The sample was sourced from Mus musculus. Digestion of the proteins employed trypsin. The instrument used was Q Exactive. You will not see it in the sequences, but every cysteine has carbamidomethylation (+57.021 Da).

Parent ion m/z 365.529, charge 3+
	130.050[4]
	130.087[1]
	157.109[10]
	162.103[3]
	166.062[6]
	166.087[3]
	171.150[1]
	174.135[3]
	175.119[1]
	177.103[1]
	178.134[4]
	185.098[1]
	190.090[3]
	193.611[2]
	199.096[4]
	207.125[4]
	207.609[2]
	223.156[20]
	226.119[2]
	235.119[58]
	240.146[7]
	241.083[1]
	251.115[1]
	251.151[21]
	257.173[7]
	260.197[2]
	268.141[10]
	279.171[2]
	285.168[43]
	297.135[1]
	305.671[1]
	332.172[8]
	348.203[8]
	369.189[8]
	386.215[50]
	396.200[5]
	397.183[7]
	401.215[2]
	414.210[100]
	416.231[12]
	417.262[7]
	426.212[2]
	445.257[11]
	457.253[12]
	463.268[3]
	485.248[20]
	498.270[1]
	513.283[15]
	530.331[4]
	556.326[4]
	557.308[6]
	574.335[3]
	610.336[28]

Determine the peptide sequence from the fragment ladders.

Precursor m/z 365.529 at 3+ works out to 1093.565 Da neutral mass.

y series, C-terminal end first, starting from the mass of water plus a proton (19.018):
y1 166.087: +147.069 = F
y2 279.171: +113.084 = L/I
y3 416.231: +137.060 = H
y4 513.283: +97.052 = P
y5 610.336: +97.053 = P
Delta (MH+ - last y): 484.24 = unidentified residues

b ions: N-terminus first, starting mass one proton (1.007):
b2 285.168: +284.161 = possibly Q + R (order not shown)
b3 414.210: +129.042 = E
b4 485.248: +71.038 = A

What the steps support is (284.161 Da)EAPPHLF; they leave the rest open. L is written for L/I.

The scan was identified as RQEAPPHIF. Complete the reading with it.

Gap 284.161 -> RQ (284.160)
Calculated mass 1093.567 Da; observed 1093.565 Da.

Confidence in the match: 99%
Peak annotations:
* 166.087 = y1+
* 279.171 = y2+
* 416.231 = y3+
* 513.283 = y4+
* 610.336 = y5+
* 305.671 = y5++
* 285.168 = b2+
* 414.210 = b3+
* 207.609 = b3++
* 485.248 = b4+
* 268.141 = b2-NH3+
* 396.200 = b3-H2O+
* 397.183 = b3-NH3+
* 199.096 = b3-NH3++
* 257.173 = a2+
* 386.215 = a3+
* 457.253 = a4+
* 207.125 = int PH-CO
* 223.156 = int HI-CO
* 235.119 = int PH
* 251.151 = int HI
* 332.172 = int PPH
* 348.203 = int PHI
* 445.257 = int PPHI